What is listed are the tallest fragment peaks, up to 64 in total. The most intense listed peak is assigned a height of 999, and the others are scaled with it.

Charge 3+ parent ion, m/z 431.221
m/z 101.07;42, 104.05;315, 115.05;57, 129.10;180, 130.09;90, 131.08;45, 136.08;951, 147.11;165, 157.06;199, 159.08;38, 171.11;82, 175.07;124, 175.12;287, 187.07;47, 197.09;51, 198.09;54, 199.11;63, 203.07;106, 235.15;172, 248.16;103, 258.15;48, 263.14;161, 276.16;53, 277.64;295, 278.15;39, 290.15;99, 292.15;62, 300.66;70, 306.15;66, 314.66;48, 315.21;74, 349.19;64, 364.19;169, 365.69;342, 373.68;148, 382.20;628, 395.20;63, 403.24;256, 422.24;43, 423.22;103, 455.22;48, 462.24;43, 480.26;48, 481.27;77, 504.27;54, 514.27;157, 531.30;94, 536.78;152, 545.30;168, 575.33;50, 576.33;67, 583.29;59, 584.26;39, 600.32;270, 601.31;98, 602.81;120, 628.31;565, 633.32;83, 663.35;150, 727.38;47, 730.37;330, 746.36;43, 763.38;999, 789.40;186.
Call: SDQDRPLTMTK (99%)
Mods: none
Monoisotopic mass: 1290.6238 Da
Matched intensity: 18%
Protein's organism: Leuconostoc gelidum
Observed mass: 1290.641 Da
Stretches of unproven order: D4-L7, T8-M9
Fragment matches: 101.07 (imm(Q)), 104.05 (imm(M)), 129.10 (y1-H2O), 130.09 (y1-NH3), 147.11 (y1), 175.07 (a2), 203.07 (b2), 248.16 (y2), 462.24 (y4-H2O), 480.26 (y4), 481.27 (y8^2), 536.78 (y9-NH3^2), 545.30 (y9^2), 575.33 (y5-H2O), 602.81 (y10^2)

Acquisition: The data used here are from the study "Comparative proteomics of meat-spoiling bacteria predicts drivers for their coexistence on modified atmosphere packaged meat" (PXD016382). Protease for the digest: trypsin. Acquired on Q Exactive HF-X with HCD.